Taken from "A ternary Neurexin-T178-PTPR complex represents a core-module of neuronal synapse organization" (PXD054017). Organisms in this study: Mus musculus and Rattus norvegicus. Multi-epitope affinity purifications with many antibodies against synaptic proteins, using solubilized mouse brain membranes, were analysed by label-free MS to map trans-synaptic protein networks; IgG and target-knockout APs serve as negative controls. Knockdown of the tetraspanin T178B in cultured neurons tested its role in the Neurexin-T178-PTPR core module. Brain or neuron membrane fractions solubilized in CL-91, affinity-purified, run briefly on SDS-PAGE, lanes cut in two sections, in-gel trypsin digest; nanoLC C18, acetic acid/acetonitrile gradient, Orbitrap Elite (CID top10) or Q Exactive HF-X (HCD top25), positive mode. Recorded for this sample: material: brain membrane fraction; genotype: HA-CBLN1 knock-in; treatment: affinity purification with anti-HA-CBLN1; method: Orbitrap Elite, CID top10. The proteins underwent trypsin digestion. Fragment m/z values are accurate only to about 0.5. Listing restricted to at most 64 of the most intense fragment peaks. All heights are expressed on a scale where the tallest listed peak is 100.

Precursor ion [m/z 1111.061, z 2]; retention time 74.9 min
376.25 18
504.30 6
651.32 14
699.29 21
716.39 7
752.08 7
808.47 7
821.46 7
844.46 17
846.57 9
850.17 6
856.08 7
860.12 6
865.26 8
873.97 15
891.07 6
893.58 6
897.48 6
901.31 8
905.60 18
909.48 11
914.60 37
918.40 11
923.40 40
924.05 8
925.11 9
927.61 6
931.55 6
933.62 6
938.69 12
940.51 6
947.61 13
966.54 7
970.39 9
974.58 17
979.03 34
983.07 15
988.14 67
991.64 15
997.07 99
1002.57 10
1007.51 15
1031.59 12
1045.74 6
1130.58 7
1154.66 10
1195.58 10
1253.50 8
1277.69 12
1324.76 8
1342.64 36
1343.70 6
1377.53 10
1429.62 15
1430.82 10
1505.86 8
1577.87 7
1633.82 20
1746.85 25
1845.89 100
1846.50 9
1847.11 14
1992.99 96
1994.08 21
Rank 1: GNLMGGWKYSTFSGFLVFPL
Reliability: high
Molecular formula: C108H153N23O26S
Share of listed intensity explained: 63%
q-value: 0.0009
Precursor neutral mass: 2220.107 Da
Residues whose order the peaks leave open: G1-G6, S10-T11, G14-F15
Interpreted peaks: 1845.89 b17 | 997.07 b18++ | 1992.99 b18 | 988.14 b18-H2O++ | 923.40 b17++ | 914.60 b17-H2O++ | 1342.64 b12 | 1746.85 b16 | 699.29 b7-NH3 | 1994.08 b18 M+1 | 1633.82 b15 | 376.25 y3 | 844.46 b8 | 873.97 b16++ | 1429.62 b13 | 1007.51 b9 | 1195.58 b11 | 846.57 y14++ | 1505.86 y13 | 1324.76 b12-H2O | 716.39 b7 | 1045.74 b19++ | 1343.70 b12 M+1